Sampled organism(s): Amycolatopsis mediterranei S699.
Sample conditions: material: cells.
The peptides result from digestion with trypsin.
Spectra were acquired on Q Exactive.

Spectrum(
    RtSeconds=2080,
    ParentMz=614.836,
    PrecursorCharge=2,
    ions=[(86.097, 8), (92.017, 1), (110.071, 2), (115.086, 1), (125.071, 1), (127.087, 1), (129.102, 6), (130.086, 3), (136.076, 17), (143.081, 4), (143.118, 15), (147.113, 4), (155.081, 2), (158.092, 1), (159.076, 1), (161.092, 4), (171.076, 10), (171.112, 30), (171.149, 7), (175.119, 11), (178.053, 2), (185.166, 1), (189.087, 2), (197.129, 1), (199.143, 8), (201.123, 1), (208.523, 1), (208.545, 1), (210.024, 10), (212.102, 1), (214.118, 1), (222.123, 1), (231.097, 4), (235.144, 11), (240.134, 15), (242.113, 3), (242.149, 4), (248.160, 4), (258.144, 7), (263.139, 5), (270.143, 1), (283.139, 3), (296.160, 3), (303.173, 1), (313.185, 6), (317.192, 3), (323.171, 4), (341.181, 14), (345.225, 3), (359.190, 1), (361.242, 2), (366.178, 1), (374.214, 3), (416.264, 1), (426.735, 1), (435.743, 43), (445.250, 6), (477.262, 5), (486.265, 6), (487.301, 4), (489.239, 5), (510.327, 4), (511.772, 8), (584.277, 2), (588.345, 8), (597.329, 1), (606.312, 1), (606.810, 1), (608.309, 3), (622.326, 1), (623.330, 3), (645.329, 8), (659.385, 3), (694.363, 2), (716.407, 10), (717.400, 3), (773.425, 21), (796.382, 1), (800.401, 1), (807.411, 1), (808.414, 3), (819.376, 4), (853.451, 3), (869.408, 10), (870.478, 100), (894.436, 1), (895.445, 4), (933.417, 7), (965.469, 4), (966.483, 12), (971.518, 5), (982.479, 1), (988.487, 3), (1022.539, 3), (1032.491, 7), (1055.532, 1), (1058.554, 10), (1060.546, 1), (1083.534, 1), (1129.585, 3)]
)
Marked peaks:
175.119  y1
345.225  y3
416.264  y4
487.301  y5
588.345  y6
659.385  y7
716.407  y8
773.425  y9
870.478  y10
435.743  y10++
971.518  y11
486.265  y11++
1058.554  y12
1129.585  y13
171.112  b2
258.144  b3
359.190  b4
158.092  y1-NH3
853.451  y10-NH3
426.735  y10-H2O++
477.262  y11-H2O++
240.134  b3-H2O
341.181  b4-H2O
143.118  a2
606.312  precursor-NH3++
115.086  int. AA-CO
127.087  int. PG-CO
143.081  int. AA
155.081  int. PG
159.076  int. AS
161.092  int. ST-CO
171.076  int. ST-H2O
189.087  int. ST
212.102  int. PGG
242.149  int. AGL
283.139  int. PGGA
313.185  int. AAGL
86.097  immonium L/I
606.810  precursor-NH3++ M+1
Suggested sequence: VASTPGGATAAGLR
Posterior probability: 99%
Could also be: none
PTMs: none | Bond coverage: 12 of 13 | Source protein: Malate synthase (RAM_09695, A0A9R0NTN0) | Organism: Amycolatopsis mediterranei | Residues whose order the peaks leave open: G12-L13